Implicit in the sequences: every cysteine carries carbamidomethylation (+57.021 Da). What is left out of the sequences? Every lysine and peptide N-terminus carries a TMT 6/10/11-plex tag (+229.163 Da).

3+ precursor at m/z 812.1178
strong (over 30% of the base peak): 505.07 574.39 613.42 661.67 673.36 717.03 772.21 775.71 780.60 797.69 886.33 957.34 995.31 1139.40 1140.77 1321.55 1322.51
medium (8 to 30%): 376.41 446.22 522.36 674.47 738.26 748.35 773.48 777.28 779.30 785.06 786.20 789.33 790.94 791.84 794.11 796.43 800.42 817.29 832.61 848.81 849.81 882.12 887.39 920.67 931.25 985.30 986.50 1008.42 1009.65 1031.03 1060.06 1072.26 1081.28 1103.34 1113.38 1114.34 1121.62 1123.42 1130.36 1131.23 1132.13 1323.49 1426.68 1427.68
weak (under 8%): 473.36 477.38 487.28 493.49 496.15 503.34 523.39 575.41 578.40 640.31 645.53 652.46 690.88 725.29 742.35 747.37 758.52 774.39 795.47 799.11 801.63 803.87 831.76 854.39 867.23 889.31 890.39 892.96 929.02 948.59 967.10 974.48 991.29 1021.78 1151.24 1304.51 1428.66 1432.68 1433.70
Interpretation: SEGAVVNVQPTDKEFTVR
Confidence: 99%
Close rivals: none
Molecular formula: C101[13C]8H178N26[15N]2O34
Calculated mass: 2433.3269 Da
Precursor error: +1.9 ppm
Intensity explained: 36%
Cleavages seen: 13 of 17
Source protein: Immunoglobulin superfamily member 3 (IGSF3, O75054)
Protein positions: 267-284
Taxon: Homo sapiens
Neutral mass: 2433.332 Da
Residues whose order the peaks leave open: G3-A4, P10-T11, K13-E14, F15-T16
Fragment annotation: 522.36 y4, 1008.42 y6, 1123.42 y7, 1321.55 y9, 661.67 y9^2, 725.29 y10^2, 831.76 y12^2, 931.25 y14^2, 995.31 y16^2, 1060.06 y17^2, 446.22 b2, 574.39 b4, 673.36 b5, 772.21 b6, 886.33 b7, 985.30 b8, 1113.38 b9, 1426.68 b12, 1081.28 b16^2, 1130.36 b17^2, 1121.62 b17-18^2, 523.39 y4 iso1, 575.41 b4 iso1, 674.47 b5 iso1, 887.39 b7 iso1, 1114.34 b9 iso1, 1322.51 y9 iso1, 1427.68 b12 iso1

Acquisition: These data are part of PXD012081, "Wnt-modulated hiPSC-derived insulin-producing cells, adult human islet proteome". Taxon: Homo sapiens. Experimental condition: run type: fraction series; material: hiPSC-derived pancreatic endocrine cells and adult pancreatic islets (mixed in TMT pool); extract: basic pH reversed-phase peptide fraction. The protease here was trypsin. Peptides were fragmented with CID and the spectra were recorded on Orbitrap Fusion. Fragment m/z values are accurate only to about 0.5.